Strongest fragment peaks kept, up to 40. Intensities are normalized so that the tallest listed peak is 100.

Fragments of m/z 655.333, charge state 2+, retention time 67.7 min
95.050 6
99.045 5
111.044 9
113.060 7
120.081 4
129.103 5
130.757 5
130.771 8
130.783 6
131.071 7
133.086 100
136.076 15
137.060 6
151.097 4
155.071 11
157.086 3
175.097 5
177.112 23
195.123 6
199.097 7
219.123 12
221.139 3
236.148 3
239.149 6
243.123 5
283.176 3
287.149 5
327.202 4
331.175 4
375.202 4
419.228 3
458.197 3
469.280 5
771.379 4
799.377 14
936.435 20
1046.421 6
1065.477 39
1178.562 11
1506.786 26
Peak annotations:
458.197 → b4
799.377 → b7 +MPI
936.435 → b8 +H
1065.477 → b9 +E
1178.562 → b10 +L
771.379 → a7
Sequence: REGDMPIHELL (prob. 0.98)
PTMs: none
Calculated mass: 1308.6496 Da
Bond coverage: 5 of 10
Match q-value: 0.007
Protein's organism: Homo sapiens
Observed mass: 1308.651 Da

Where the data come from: Material from Homo sapiens was analysed. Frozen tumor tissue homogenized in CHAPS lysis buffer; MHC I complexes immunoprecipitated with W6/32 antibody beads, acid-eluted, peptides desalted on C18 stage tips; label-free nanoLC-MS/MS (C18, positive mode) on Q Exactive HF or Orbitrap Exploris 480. Recorded for this sample: material: lung tumor tissue; clinical group: non-small cell lung carcinoma; extract: MHC class I immunoprecipitation (W6/32), eluted peptides. Protease: none.